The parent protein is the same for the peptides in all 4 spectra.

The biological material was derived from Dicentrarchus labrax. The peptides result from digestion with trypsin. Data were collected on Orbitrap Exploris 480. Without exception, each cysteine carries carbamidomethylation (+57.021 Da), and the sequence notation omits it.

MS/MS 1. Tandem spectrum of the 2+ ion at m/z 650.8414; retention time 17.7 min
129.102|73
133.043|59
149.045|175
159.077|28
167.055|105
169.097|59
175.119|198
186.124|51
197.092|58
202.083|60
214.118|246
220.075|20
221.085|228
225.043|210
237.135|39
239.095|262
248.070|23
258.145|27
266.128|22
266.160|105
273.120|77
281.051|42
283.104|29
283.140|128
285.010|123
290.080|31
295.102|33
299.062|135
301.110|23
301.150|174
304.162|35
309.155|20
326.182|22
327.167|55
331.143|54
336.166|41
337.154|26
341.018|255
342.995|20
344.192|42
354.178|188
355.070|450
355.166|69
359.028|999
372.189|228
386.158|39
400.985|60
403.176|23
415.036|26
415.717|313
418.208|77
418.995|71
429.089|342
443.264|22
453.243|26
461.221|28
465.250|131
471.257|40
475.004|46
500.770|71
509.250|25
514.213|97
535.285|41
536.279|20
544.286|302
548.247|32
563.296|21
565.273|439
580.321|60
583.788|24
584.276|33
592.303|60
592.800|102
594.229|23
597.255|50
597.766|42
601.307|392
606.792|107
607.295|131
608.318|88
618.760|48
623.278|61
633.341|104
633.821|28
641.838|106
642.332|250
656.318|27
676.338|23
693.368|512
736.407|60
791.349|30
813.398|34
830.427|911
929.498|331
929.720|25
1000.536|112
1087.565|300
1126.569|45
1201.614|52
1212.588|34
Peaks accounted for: [(175.119, "y1 +R"), (304.162, "y2 +E"), (418.208, "y3 +N"), (565.273, "y4 +F"), (693.368, "y5 +K"), (830.427, "y6 +H"), (415.717, "y6²⁺"), (929.498, "y7 +V"), (465.250, "y7²⁺"), (1000.536, "y8 +A"), (500.770, "y8²⁺"), (1087.565, "y9 +S"), (544.286, "y9²⁺"), (1201.614, "y10 +N"), (601.307, "y10²⁺"), (214.118, "b2 +VN"), (301.150, "b3 +S"), (372.189, "b4 +A"), (471.257, "b5 +V"), (608.318, "b6 +H"), (736.407, "b7 +K"), (1126.569, "b10 +FNE"), (548.247, "y4-NH3"), (676.338, "y5-NH3"), (813.398, "y6-NH3"), (535.285, "y9-H2O²⁺"), (592.303, "y10-H2O²⁺"), (592.800, "y10-NH3²⁺"), (197.092, "b2-NH3"), (283.140, "b3-H2O"), (354.178, "b4-H2O"), (355.166, "b4-NH3"), (453.243, "b5-H2O"), (186.124, "a2"), (344.192, "a4"), (443.264, "a5"), (580.321, "a6"), (641.838, "prec-H2O²⁺"), (642.332, "prec-NH3²⁺"), (159.077, "SA internal"), (202.083, "NS internal"), (237.135, "VH internal"), (258.145, "SAV internal"), (266.160, "HK internal"), (273.120, "NSA internal")]
Shortlist:
1. VNSAVHKFNER, probability 0.99

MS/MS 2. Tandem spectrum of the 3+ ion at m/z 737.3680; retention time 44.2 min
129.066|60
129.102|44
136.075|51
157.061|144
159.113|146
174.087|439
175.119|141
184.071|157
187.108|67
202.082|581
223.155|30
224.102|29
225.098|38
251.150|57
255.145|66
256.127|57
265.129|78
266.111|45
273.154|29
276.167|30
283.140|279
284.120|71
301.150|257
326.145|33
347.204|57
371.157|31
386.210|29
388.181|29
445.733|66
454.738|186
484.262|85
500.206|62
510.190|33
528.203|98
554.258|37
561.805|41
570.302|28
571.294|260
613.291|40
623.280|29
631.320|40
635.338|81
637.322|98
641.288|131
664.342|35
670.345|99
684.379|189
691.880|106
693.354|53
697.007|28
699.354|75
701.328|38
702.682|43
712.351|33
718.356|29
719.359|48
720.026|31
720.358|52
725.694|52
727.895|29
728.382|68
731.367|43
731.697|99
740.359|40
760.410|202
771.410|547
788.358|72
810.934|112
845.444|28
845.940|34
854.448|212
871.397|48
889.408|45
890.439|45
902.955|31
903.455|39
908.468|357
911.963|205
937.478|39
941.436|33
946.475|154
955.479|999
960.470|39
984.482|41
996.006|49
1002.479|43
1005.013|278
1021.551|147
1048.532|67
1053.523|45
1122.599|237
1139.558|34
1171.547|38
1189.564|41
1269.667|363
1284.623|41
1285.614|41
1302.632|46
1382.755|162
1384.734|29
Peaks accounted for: [(175.119, "y1 +R"), (276.167, "y2 +T"), (347.204, "y3 +A"), (484.262, "y4 +H"), (571.294, "y5 +S"), (684.379, "y6 +I"), (771.410, "y7 +S"), (386.210, "y7²⁺"), (908.468, "y8 +H"), (454.738, "y8²⁺"), (1021.551, "y9 +L"), (1122.599, "y10 +T"), (561.805, "y10²⁺"), (1269.667, "y11 +F"), (635.338, "y11²⁺"), (1382.755, "y12 +L"), (691.880, "y12²⁺"), (760.410, "y13²⁺ +H"), (810.934, "y14²⁺ +T"), (854.448, "y15²⁺ +S"), (911.963, "y16²⁺ +D"), (955.479, "y17²⁺ +S"), (637.322, "y17³⁺"), (1005.013, "y18²⁺ +V"), (670.345, "y18³⁺"), (1048.532, "y19²⁺ +S"), (699.354, "y19³⁺"), (202.082, "b2 +NS"), (301.150, "b3 +V"), (388.181, "b4 +S"), (941.436, "b9"), (1302.632, "b12 +FTL"), (445.733, "y8-H2O²⁺"), (845.444, "y15-H2O²⁺"), (845.940, "y15-NH3²⁺"), (902.955, "y16-H2O²⁺"), (903.455, "y16-NH3²⁺"), (946.475, "y17-H2O²⁺"), (996.006, "y18-H2O²⁺"), (184.071, "b2-H2O"), (283.140, "b3-H2O"), (371.157, "b4-NH3"), (1171.547, "b11-H2O"), (1284.623, "b12-H2O"), (1285.614, "b12-NH3"), (174.087, "a2"), (273.154, "a3"), (731.367, "prec-H2O³⁺"), (731.697, "prec-NH3³⁺"), (159.113, "SV-CO internal"), (187.108, "SV internal"), (223.155, "HL-CO internal"), (225.098, "HS internal"), (251.150, "HL internal"), (326.145, "STH internal")]
Shortlist:
1. NSVSDSTHLFTLHSISHATR, probability 0.99

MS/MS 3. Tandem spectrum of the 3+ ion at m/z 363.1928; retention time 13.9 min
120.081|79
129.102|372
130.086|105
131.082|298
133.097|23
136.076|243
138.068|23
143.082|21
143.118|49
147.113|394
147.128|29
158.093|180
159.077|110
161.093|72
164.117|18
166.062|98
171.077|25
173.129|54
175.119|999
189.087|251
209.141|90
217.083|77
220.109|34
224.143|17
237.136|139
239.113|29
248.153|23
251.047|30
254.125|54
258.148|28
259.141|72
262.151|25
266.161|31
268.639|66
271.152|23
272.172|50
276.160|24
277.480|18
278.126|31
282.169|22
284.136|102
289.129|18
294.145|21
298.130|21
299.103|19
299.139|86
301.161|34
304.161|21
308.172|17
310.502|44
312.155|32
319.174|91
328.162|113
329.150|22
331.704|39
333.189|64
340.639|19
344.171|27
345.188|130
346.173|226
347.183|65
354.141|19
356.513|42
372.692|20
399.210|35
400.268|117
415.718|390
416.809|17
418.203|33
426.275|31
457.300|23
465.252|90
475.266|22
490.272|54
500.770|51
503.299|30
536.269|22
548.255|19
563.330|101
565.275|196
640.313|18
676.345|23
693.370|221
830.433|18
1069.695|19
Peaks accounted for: [(175.119, "y1 +R"), (304.161, "y2 +E"), (418.203, "y3 +N"), (565.275, "y4 +F"), (693.370, "y5 +K"), (347.183, "y5²⁺"), (830.433, "y6 +H"), (415.718, "y6²⁺"), (277.480, "y6³⁺"), (465.252, "y7²⁺ +V"), (310.502, "y7³⁺"), (500.770, "y8²⁺ +A"), (159.077, "b2 +SA"), (258.148, "b3 +V"), (262.151, "b5²⁺ +HK"), (158.093, "y1-NH3"), (548.255, "y4-NH3"), (676.345, "y5-NH3"), (131.082, "a2"), (308.172, "AVH internal"), (120.081, "immonium F")]
Shortlist:
1. SAVHKFNER, probability 0.99

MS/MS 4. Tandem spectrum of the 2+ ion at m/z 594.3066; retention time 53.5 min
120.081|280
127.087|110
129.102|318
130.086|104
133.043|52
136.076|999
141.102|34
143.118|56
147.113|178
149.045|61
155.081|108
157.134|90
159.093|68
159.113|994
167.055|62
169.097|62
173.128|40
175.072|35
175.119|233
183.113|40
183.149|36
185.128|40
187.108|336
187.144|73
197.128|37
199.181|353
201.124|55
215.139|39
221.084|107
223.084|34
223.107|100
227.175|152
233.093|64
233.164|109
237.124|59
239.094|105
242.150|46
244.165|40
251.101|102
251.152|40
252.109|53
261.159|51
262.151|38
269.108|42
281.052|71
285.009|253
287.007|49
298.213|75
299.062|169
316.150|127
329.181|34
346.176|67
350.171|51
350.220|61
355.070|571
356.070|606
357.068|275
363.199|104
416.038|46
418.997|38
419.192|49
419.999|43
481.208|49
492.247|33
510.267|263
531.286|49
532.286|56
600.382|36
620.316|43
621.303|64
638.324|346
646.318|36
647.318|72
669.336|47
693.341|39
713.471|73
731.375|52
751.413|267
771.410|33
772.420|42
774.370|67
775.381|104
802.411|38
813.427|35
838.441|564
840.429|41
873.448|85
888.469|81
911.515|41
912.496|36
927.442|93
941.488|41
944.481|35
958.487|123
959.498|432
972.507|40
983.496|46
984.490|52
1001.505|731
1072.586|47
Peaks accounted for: [(175.119, "y1 +R"), (262.151, "y2 +S"), (363.199, "y3 +T"), (510.267, "y4 +F"), (638.324, "y5 +Q"), (751.413, "y6 +L"), (838.441, "y7 +S"), (1001.505, "y8 +Y"), (187.108, "b2 +SV"), (350.171, "b3 +Y"), (346.176, "y3-NH3"), (620.316, "y5-H2O"), (621.303, "y5-NH3"), (983.496, "y8-H2O"), (169.097, "b2-H2O"), (419.192, "b4-H2O"), (159.113, "a2"), (173.128, "SL-CO internal"), (183.113, "SL-H2O internal"), (201.124, "SL internal"), (223.107, "YS-CO internal"), (233.093, "YS-H2O internal"), (242.150, "LQ internal"), (251.101, "YS internal"), (329.181, "SLQ internal"), (492.247, "YSLQ internal"), (120.081, "immonium F"), (136.076, "immonium Y")]
Shortlist:
1. SVYSLQFTSR, probability 0.99

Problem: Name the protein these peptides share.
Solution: Cystatin kininogen-type domain-containing protein (kng1, A0A8P4KQN8).

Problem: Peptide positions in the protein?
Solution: VNSAVHKFNER (121-131), SAVHKFNER (123-131), SVYSLQFTSR (155-164), NSVSDSTHLFTLHSISHATR (251-270).

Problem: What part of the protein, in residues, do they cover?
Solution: 9%, that is 41 of 449 residues.